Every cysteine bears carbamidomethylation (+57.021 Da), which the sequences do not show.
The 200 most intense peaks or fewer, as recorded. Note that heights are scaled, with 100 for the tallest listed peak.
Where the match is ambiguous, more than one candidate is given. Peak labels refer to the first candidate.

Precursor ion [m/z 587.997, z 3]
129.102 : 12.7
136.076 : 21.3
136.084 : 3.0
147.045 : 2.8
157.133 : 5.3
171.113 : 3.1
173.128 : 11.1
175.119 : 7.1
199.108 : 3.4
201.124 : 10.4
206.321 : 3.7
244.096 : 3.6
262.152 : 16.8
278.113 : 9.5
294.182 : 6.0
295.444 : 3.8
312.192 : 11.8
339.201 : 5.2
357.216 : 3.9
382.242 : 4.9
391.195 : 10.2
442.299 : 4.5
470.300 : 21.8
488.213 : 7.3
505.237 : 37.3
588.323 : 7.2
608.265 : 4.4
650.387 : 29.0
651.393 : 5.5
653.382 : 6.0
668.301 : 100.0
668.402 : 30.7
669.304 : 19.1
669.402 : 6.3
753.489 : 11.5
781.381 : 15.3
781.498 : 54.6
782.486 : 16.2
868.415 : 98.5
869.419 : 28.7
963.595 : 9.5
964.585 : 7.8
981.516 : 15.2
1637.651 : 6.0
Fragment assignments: 136.076 -> imm. Y | 171.113 -> int. PT-CO | 173.128 -> int. LS-CO | 175.119 -> y1 | 199.108 -> int. PT | 201.124 -> int. LS | 244.096 -> int. NE | 262.152 -> y2 | 278.113 -> int. YN | 294.182 -> int. IPT-H2O | 312.192 -> int. IPT | 339.201 -> b3-H2O | 357.216 -> b3 | 382.242 -> b7-H2O++ | 391.195 -> y3 | 470.300 -> b4 | 488.213 -> y4-NH3 | 505.237 -> y4 | 650.387 -> b6-H2O | 651.393 -> b6-H2O 13C | 668.301 -> y5 | 668.402 -> b6 | 669.304 -> y5 13C | 669.402 -> b6 13C | 753.489 -> a7 | 781.381 -> y6 | 781.498 -> b7 | 868.415 -> y7 | 869.419 -> y7 13C | 963.595 -> b9-H2O | 964.585 -> b9-NH3 | 981.516 -> y8
Best match: KLDIPTLLSLYNESR
Chance of being right: 0.99
Modified residues: none
Elemental formula: C79H132N20O25
Calculated monoisotopic mass: 1760.9672 Da
Backbone bonds with an ion: 11 of 14
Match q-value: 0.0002
Neutral mass: 1760.969 Da
Stretches of unproven order: K1-D3, P5-T6

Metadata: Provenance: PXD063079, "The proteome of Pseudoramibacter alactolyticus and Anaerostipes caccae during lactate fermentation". The study covers Anaerostipes caccae and Pseudoramibacter alactolyticus. Experimental condition: material: cells; time: mid-exponential phase. Protein cleavage by trypsin. Acquisition: HCD on Q Exactive.